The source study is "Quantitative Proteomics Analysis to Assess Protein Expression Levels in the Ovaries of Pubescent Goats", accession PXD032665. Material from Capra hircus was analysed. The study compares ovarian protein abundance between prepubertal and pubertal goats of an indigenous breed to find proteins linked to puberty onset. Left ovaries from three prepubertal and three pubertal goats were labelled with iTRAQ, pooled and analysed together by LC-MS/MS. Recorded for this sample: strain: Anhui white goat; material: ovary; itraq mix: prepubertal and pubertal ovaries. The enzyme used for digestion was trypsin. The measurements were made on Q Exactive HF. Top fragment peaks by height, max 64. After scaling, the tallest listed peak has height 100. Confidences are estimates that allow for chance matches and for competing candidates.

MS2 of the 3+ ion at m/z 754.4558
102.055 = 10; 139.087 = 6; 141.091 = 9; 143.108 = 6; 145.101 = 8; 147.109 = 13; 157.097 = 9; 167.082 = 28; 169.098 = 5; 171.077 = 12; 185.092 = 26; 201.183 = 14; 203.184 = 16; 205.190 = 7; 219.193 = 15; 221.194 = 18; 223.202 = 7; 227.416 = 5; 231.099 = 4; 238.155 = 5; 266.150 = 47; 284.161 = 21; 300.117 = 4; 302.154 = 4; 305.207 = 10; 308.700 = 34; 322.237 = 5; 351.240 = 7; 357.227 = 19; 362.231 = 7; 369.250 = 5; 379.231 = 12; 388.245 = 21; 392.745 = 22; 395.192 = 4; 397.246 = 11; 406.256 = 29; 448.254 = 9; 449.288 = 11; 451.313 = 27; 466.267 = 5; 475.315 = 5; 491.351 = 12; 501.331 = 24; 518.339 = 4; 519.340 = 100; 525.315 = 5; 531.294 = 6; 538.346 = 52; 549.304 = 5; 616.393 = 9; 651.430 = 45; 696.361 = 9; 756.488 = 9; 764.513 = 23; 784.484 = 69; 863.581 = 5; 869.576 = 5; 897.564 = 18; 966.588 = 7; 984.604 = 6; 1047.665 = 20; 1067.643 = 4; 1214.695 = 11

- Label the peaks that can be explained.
  m/z 451.31: y(1) +K(itraq8)
m/z 538.35: y(2) +S
m/z 651.43: y(3) +L
m/z 764.51: y(4) +I
m/z 863.58: y(5) +V
m/z 1047.67: y(7) +PS
m/z 406.26: b(1) +(itraq8)-T
m/z 519.34: b(2) +L
m/z 616.39: b(3) +P
m/z 784.48: b(5) +PA
m/z 897.56: b(6) +I
m/z 984.60: b(7) +S
m/z 1214.70: b(9) +TE
m/z 501.33: b(2)-H2O
m/z 966.59: b(7)-H2O
m/z 1067.64: b(8)-H2O
m/z 491.35: a(2)
m/z 756.49: a(5)
m/z 869.58: a(6)
m/z 157.10: internal PS-CO
m/z 167.08: internal PS-H2O
m/z 169.10: internal PA
m/z 185.09: internal PS
m/z 266.15: internal PPA
m/z 284.16: internal PSV
m/z 379.23: internal LPPA
m/z 466.27: internal PPAIS
m/z 102.06: immonium E

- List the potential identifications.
  1) (itraq8)-TLPPAISTEPSVILSK(itraq8) (confident)

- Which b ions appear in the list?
  b1, b2, b3, b5, b6, b7 and b9.

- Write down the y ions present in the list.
  y1, y2, y3, y4, y5 and y7.

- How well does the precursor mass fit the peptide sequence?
  By calculation the m/z is 754.4574, which means an error of -2.1 ppm.

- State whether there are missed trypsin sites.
  None present.